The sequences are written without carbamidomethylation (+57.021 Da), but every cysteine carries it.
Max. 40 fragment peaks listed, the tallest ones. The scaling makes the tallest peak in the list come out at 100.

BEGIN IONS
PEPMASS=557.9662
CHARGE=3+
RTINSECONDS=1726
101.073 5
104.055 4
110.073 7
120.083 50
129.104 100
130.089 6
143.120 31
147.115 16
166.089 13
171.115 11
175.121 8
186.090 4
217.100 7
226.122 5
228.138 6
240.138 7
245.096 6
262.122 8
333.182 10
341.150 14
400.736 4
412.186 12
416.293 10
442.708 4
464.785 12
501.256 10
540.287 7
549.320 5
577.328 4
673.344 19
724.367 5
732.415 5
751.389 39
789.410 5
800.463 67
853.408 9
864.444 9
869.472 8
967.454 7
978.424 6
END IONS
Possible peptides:
1) AVGVGQYQHDVSQKR | fairly confident, 90%
Modified residues: none
Molecular formula: C71H114N24O23
Calculated mass: 1670.8489 Da
Explained intensity: 25%
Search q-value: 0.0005
Measured neutral mass: 1670.877 Da
Peak identities: 101.073: immonium Q | 110.073: immonium H | 143.120: a2 | 171.115: b2 | 175.121: y1 | 228.138: b3 | 673.344: y11++ | 732.415: y6 | 751.389: y13++ | 869.472: y7

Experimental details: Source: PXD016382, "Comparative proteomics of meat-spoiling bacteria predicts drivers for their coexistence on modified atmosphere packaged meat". Recorded for this sample: material: bacterial cells; medium: meat simulation medium; time: exponential growth phase. Proteins were proteolysed with trypsin. The instrument was Q Exactive HF-X, and the fragmentation method was HCD.